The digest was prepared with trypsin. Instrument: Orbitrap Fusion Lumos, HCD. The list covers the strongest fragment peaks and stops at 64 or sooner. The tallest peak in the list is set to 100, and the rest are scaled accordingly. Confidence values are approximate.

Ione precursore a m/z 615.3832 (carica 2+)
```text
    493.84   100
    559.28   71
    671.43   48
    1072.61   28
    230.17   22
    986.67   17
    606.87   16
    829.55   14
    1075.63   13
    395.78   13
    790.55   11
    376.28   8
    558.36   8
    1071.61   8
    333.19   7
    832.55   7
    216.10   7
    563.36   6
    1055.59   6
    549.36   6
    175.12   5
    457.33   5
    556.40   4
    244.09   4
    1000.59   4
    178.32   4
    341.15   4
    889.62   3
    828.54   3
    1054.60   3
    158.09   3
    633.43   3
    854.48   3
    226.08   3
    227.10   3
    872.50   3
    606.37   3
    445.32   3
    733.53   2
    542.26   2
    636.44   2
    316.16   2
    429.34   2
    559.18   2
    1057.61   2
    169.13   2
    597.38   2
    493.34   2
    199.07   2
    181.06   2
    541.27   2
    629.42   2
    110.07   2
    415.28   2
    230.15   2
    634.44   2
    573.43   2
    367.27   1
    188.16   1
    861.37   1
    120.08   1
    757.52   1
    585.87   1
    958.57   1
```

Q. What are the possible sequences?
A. NEPVGK[+229.1629]K[+229.1629] (secure, 99%)

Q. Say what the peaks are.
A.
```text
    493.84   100 y5 2+
    559.28   71 ?
    671.43   48 ?
    1072.61   28 ?
    230.17   22 tag ion
    986.67   17 y5
    606.87   16 parent-NH3 2+
    829.55   14 ?
    1075.63   13 ?
    395.78   13 ?
    790.55   11 y3
    376.28   8 y1
    558.36   8 y6 2+
    1071.61   8 ?
    333.19   7 ?
    832.55   7 ?
    216.10   7 a2
    563.36   6 ?
    1055.59   6 ?
    549.36   6 y6-H2O 2+
    175.12   5 ?
    457.33   5 ?
    556.40   4 ?
    244.09   4 b2
    1000.59   4 ?
    178.32   4 ?
    341.15   4 b3
    889.62   3 y4
    828.54   3 ?
    1054.60   3 ?
    158.09   3 ?
    633.43   3 ?
    854.48   3 ?
    226.08   3 b2-H2O
    227.10   3 ?
    872.50   3 ?
    606.37   3 parent-H2O 2+
    445.32   3 y4 2+
    733.53   2 y2
    542.26   2 ?
    636.44   2 ?
    316.16   2 ?
    429.34   2 ?
    559.18   2 ?
    1057.61   2 ?
    169.13   2 ?
    597.38   2 ?
    493.34   2 ?
    199.07   2 ?
    181.06   2 ?
    541.27   2 ?
    629.42   2 ?
    110.07   2 ?
    415.28   2 ?
    230.15   2 ?
    634.44   2 ?
    573.43   2 ?
    367.27   1 ?
    188.16   1 ?
    861.37   1 ?
    120.08   1 ?
    757.52   1 ?
    585.87   1 ?
    958.57   1 ?
```

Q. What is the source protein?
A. Scaffold attachment factor B1 (SAFB, Q15424), residues 484 to 490.